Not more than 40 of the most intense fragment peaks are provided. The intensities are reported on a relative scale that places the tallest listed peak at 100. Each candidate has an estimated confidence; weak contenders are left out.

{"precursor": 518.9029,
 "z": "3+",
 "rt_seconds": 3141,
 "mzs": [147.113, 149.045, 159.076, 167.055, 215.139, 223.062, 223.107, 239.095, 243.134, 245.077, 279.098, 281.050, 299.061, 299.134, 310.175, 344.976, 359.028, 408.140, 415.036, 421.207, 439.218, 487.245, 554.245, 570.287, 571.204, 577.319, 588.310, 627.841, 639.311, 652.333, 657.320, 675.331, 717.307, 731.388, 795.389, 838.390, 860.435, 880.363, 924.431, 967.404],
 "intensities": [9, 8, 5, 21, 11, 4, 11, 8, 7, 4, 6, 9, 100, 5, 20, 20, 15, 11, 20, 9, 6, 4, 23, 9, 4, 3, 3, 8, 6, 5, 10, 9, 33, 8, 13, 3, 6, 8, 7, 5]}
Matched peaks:
147.113 y1
310.175 y2
408.140 internal YDE
421.207 y3-H2O
439.218 y3
487.245 b5
554.245 y4
570.287 b6-H2O
571.204 internal YYDE
657.320 b7-H2O
675.331 b7
717.307 y5
838.390 b8
880.363 y6
967.404 y7
Candidates:
* KAETGTSYYDEYK (almost certain)
PTMs: none
Theoretical neutral mass: 1553.6886 Da
Precursor mass error: -1.1 ppm
Share of listed intensity explained: 34%
Bond coverage: 8 of 12
Species: Bdellovibrio bacteriovorus
Measured neutral mass: 1553.687 Da

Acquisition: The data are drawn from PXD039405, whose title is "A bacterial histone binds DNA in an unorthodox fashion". The protein sample was treated with trypsin for digestion. How were the ions fragmented? By HCD.